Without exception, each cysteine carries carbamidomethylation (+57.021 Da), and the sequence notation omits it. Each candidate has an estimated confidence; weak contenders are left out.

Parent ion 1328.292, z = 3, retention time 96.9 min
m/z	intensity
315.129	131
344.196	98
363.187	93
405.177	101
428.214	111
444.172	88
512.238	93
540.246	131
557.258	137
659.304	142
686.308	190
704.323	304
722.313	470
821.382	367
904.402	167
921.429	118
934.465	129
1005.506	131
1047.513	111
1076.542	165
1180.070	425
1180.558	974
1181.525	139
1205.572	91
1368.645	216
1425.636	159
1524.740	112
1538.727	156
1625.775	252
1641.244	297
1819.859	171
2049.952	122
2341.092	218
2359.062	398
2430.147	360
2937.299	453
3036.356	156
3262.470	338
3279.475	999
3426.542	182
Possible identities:
1) LGEQEFPFVMNNFAPPDMVGHTGVYEAAIVGCAATDK, secure, 99%
Calculated mass: 3981.8376 Da
Intensity explained: 70%
Bond coverage: 18 of 36
From protein: 2,3-bisphosphoglycerate-independent phosphoglycerate mutase (SMACR_03693, A0A8S9A4J1)
Precursor neutral mass: 3981.854 Da
Order not shown by the fragments: L1-Q4, P7-V9, M10-F13, P15-D17, M18-V19, G20-H21, G23-V24, G31-A34, T35-K37
Marked peaks:
315.129	131	int GEQ
344.196	98	int PFV
363.187	93	y3
405.177	101	int QEF
428.214	111	b4
444.172	88	int GEQE
512.238	93	?
540.246	131	int PPDMV
557.258	137	b5
659.304	142	?
686.308	190	b6-H2O
704.323	304	b6
722.313	470	y7
821.382	367	y8
904.402	167	?
921.429	118	?
934.465	129	y9
1005.506	131	y10
1047.513	111	b9
1076.542	165	y11
1180.070	425	y23^2+
1180.558	974	?
1181.525	139	?
1205.572	91	y12
1368.645	216	y13
1425.636	159	?
1524.740	112	y15
1538.727	156	?
1625.775	252	y16
1641.244	297	?
1819.859	171	y18
2049.952	122	y20
2341.092	218	y23-H2O
2359.062	398	y23
2430.147	360	y24
2937.299	453	?
3036.356	156	?
3262.470	338	y31-NH3
3279.475	999	y31
3426.542	182	y32

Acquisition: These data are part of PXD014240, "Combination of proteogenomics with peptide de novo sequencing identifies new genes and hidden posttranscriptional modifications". The sample was prepared from Sordaria macrospora. Conditions of this sample: strain: R19027 (wild type); genotype: wild type; genome: PRJNA391581; material: mycelium; time: 7 days; medium: BMM liquid medium; method: trypsin digestion, pH 8. Digestion of the proteins employed trypsin.